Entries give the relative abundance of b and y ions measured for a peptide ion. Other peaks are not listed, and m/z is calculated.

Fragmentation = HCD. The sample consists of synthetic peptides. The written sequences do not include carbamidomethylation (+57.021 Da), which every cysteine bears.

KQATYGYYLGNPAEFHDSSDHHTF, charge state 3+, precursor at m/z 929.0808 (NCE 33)
110.07 (100.0) imm(H)
166.09 (3.4) y1
257.16 (12.8) b2
267.13 (9.5) y2
328.20 (12.6) b3
404.19 (29.6) y3
406.70 (1.0) b7²⁺
429.25 (6.8) b4
488.23 (2.5) b8²⁺
541.25 (19.9) y4
541.72 (7.4) y9²⁺
544.77 (1.5) b9²⁺
573.28 (1.9) b10²⁺
592.31 (7.5) b5
615.25 (4.8) y10²⁺
630.31 (2.8) b11²⁺
649.33 (5.4) b6
656.28 (2.5) y5
678.83 (1.0) b12²⁺
679.77 (1.9) y11²⁺
714.35 (1.0) b13²⁺
743.31 (3.9) y6
763.82 (11.6) y13²⁺
812.39 (15.8) b7
820.84 (1.1) y14²⁺
830.34 (11.2) y7
849.35 (3.7) y15²⁺
905.89 (2.2) y16²⁺
920.94 (1.6) b16²⁺
945.37 (9.2) y8
975.46 (12.1) b8
978.45 (3.3) b17²⁺
1021.97 (1.1) b18²⁺
1082.43 (10.0) y9
1088.54 (5.6) b9
1097.47 (3.9) y19²⁺
1123.00 (3.9) b20²⁺
1145.56 (4.8) b10
1179.00 (2.2) y20²⁺
1191.52 (4.6) b21²⁺
1229.50 (6.6) y10
1229.52 (6.6) y21²⁺
1259.61 (10.0) b11
1265.04 (1.1) y22²⁺
1358.54 (2.0) y11

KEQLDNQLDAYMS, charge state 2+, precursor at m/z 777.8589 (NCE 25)
106.05 (2.2) y1
237.09 (73.6) y2
400.15 (10.6) y3
428.71 (5.4) b7²⁺
499.29 (7.3) b4
542.77 (52.1) b9²⁺
578.29 (71.9) b10²⁺
614.31 (12.0) b5
659.82 (40.0) b11²⁺
725.34 (15.6) b12²⁺
728.36 (5.1) b6
856.42 (14.2) b7
969.50 (18.0) b8
1084.53 (21.8) b9
1155.56 (100.0) b10
1318.63 (71.1) b11

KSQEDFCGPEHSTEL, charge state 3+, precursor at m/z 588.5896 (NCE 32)
132.10 (100.0) y1
216.13 (7.0) b2
261.14 (1.3) y2
294.63 (4.8) b5²⁺
344.19 (6.8) b3
368.17 (3.1) b6²⁺
406.69 (4.6) y7²⁺
435.20 (3.1) y8²⁺
473.24 (14.1) b4
515.22 (0.9) y9²⁺
586.28 (10.0) y5
588.26 (98.3) b5
658.27 (28.0) b11²⁺
701.79 (20.5) b12²⁺
715.33 (1.3) y6
735.33 (51.2) b6
752.31 (21.3) b13²⁺
812.38 (16.7) y7
816.83 (37.7) b14²⁺
869.40 (34.4) y8
895.36 (8.5) b7
952.38 (9.5) b8
1029.43 (5.0) y9
1178.48 (15.2) b10

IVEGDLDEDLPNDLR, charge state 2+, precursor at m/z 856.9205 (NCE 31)
175.12 (9.6) y1
213.16 (37.6) b2
288.20 (25.7) y2
342.20 (7.3) b3
399.22 (1.4) b4
403.23 (2.9) y3
486.24 (3.3) y8²⁺
514.25 (11.0) b5
517.27 (3.6) y4
614.33 (100.0) y5
627.33 (3.0) b6
727.41 (51.3) y6
742.36 (4.3) b7
750.84 (1.3) y13²⁺
800.38 (1.0) y14²⁺
842.44 (25.6) y7
871.40 (1.0) b8
971.48 (31.0) y8
986.43 (6.4) b9
1086.51 (43.9) y9
1199.59 (21.6) y10
1314.62 (9.7) y11
1371.64 (29.0) y12
1500.68 (29.6) y13

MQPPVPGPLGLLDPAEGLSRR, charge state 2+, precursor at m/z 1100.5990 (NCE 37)
175.12 (21.3) y1
260.11 (17.3) b2
331.22 (2.8) y2
454.21 (8.0) b4
588.36 (8.7) y5
747.43 (3.4) y14²⁺
824.46 (21.2) y16²⁺
885.49 (100.0) y8
922.52 (2.9) y18²⁺
971.05 (23.0) y19²⁺
1283.71 (2.6) y12
1647.92 (4.3) y16

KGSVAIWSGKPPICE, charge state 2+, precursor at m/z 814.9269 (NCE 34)
148.06 (0.8) y1
186.12 (7.1) b2
273.16 (6.9) b3
308.09 (14.4) y2
372.22 (5.4) b4
421.18 (0.9) y3
443.26 (10.3) b5
518.23 (9.8) y4
556.35 (11.8) b6
604.84 (2.1) b12²⁺
615.28 (100.0) y5
661.39 (2.8) b13²⁺
741.40 (1.8) b14²⁺
742.42 (4.2) b7
743.38 (2.1) y6
800.40 (4.2) y7
829.46 (2.2) b8
886.48 (2.2) b9
887.43 (7.0) y8
1014.57 (5.3) b10
1073.51 (7.5) y9
1111.63 (0.8) b11
1186.59 (2.1) y10
1257.63 (1.3) y11

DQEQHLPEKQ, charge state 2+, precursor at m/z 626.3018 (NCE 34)
147.08 (83.5) y1
244.09 (53.9) b2
275.17 (60.2) y2
373.14 (18.8) b3
404.21 (6.5) y3
501.19 (9.9) b4
501.27 (100.0) y4
504.76 (7.2) y8²⁺
553.27 (6.8) b9²⁺
568.79 (6.3) y9²⁺
614.35 (23.2) y5
638.25 (81.0) b5
751.34 (94.1) b6
848.39 (5.5) b7
879.47 (3.5) y7
977.43 (29.8) b8
1008.51 (13.7) y8
1105.53 (5.8) b9

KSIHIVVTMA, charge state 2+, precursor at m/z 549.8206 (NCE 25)
221.10 (79.7) y2
322.14 (35.1) y3
339.72 (9.1) b6²⁺
389.25 (12.9) b7²⁺
421.21 (10.2) y4
439.78 (100.0) b8²⁺
466.28 (7.6) b4
505.30 (81.7) b9²⁺
520.28 (14.0) y5
579.36 (25.6) b5
678.43 (27.0) b6
770.42 (7.5) y7
777.50 (61.8) b7
878.55 (90.0) b8
970.54 (7.4) y9

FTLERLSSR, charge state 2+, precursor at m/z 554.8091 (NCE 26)
175.12 (61.1) y1
249.12 (44.2) b2
262.15 (9.3) y2
309.69 (100.0) y5²⁺
349.18 (14.6) y3
430.75 (13.8) y7²⁺
462.27 (29.9) y4
481.27 (8.4) y8²⁺
647.35 (19.6) b5
847.47 (11.1) b7
934.50 (40.4) b8

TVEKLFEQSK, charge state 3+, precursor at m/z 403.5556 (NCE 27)
147.11 (11.9) y1
201.12 (37.2) b2
234.14 (18.8) y2
319.66 (1.8) y5²⁺
362.20 (17.7) y3
440.25 (46.9) y7²⁺
458.26 (1.4) b4
488.26 (5.3) b8²⁺
491.25 (40.6) y4
504.77 (72.3) y8²⁺
554.31 (58.3) y9²⁺
571.34 (3.3) b5
638.31 (88.3) y5
751.40 (100.0) y6
879.49 (20.3) y7
1008.54 (3.2) y8